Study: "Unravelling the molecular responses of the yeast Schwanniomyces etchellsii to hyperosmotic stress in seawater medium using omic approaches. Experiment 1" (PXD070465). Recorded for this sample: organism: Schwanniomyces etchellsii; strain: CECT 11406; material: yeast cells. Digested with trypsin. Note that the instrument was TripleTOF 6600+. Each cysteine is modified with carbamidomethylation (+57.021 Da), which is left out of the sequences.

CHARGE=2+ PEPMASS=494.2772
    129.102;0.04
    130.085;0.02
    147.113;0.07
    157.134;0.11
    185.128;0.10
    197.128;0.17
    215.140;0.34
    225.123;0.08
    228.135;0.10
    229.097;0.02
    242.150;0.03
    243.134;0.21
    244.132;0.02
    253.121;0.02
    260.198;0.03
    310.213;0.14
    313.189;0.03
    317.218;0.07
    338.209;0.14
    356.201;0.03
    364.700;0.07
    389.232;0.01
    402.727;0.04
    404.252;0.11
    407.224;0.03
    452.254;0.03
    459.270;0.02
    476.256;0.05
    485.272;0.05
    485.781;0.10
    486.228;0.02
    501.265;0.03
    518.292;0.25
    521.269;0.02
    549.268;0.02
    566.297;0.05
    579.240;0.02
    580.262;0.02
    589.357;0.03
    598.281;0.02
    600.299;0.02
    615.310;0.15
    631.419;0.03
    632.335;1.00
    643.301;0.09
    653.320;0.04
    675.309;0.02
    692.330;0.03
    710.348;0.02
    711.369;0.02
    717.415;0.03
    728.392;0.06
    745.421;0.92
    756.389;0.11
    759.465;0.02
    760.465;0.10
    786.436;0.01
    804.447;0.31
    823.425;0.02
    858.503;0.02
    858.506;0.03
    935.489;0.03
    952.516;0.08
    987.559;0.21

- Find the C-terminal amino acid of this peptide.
  Lysine, i.e. K.

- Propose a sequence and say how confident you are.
  ELINNSGLK
Probability correct: 99%
Competing matches: -

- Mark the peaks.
  y6 = 632.34, y7 = 745.42, a2 = 215.14, y5 = 518.29, b2 = 243.13, y6-NH3 = 615.31, b3-H2O = 338.21, y4 = 404.25, int(IN) = 228.14, b2-H2O = 225.12, y3 = 317.22, y7-NH3^2+ = 364.70, y1 = 147.11, y7-NH3 = 728.39, p-H2O^2+ = 485.27, b5-H2O = 566.30, b6-H2O = 653.32, y1-H2O = 129.10, y5-NH3 = 501.27, y2 = 260.20, b4-H2O = 452.25, b8-H2O = 823.43, y8 = 858.50, b7-H2O = 710.35, y1-NH3 = 130.09

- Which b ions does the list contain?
  b2.

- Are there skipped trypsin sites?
  No missed sites.